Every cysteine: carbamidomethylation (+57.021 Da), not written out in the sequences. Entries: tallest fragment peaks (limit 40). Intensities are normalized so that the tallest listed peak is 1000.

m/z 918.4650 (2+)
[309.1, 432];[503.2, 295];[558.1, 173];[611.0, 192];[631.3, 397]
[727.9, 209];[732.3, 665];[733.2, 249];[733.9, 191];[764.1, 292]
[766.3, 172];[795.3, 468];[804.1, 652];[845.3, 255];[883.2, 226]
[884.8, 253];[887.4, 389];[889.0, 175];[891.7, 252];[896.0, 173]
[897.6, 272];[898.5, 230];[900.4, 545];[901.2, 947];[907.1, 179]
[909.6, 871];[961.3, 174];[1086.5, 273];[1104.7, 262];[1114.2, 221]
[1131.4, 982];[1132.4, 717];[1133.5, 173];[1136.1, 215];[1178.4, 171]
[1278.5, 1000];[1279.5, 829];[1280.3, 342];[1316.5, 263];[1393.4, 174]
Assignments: 503.2 [y(4)], 558.1 [b(5)], 631.3 [y(5)], 732.3 [y(6)], 733.2 [y(6) 13C], 804.1 [y(14)(2+)], 845.3 [y(7)], 909.6 [parent-H2O(2+)], 1131.4 [y(10)], 1132.4 [y(10) 13C], 1278.5 [y(11)], 1279.5 [y(11) 13C], 1316.5 [b(12)-NH3]
Candidate peptides:
1. TQSQIFGNDLTQTNLR: 45%
2. TQSQLFGNDLTQTNLR: 45%
I/L variants: identical fragment masses.

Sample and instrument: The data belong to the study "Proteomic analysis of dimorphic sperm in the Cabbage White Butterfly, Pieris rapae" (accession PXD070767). The sample was prepared from Pieris rapae rapae. Sample conditions: health: wild-caught adult male. For digestion, trypsin was used. How were the spectra acquired? On Orbitrap Fusion Lumos, using CID. MS2 resolution: low (0.5 m/z tolerance).